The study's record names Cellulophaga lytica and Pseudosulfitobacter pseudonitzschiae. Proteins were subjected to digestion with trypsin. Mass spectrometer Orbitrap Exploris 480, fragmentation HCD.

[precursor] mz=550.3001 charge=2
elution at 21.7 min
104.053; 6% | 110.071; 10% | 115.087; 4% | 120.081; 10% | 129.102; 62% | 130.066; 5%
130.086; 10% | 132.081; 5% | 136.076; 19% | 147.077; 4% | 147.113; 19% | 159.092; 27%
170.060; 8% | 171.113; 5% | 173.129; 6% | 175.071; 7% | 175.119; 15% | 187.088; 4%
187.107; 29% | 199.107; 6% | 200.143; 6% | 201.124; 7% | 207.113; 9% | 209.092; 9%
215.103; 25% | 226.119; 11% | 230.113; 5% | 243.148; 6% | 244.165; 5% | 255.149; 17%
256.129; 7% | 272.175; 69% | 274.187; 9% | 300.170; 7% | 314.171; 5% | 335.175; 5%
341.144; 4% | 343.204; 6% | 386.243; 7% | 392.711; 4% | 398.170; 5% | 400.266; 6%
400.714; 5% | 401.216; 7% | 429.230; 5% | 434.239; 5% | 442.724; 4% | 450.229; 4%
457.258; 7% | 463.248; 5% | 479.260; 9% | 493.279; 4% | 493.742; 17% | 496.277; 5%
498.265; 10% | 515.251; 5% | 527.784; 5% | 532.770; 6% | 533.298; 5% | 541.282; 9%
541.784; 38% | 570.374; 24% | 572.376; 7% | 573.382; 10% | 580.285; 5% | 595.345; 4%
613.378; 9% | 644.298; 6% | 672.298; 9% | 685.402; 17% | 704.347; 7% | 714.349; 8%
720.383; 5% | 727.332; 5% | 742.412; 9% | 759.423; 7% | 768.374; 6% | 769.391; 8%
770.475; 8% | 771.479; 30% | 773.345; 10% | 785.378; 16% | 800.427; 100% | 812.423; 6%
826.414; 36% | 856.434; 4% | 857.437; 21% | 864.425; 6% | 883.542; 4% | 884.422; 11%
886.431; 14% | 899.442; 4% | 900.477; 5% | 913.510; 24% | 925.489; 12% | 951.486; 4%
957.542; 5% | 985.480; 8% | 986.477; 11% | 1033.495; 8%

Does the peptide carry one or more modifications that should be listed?
No modification to report.

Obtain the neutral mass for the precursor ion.
Applying (m/z − 1.00728) × 2 yields 1098.586 Da.

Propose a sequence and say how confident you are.
WIDDGLKPR (0.99)

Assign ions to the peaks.
175.119 y1, 272.175 y2, 400.266 y3, 570.374 y5, 685.402 y6, 343.204 y6++, 800.427 y7, 400.714 y7++, 913.510 y8, 457.258 y8++, 300.170 b2, 925.489 b8, 463.248 b8++, 255.149 y2-NH3, 541.784 precursor-NH3++, 159.092 W immonium

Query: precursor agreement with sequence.
+3.1 ppm, based on a calculated m/z of 550.2984.

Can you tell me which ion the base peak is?
That peak, m/z 800.427, is y7: the last 7 residues (DDGLKPR), charge 1+.

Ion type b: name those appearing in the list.
b2 and b8.

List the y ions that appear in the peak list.
y1, y2, y3, y5, y6, y7 and y8.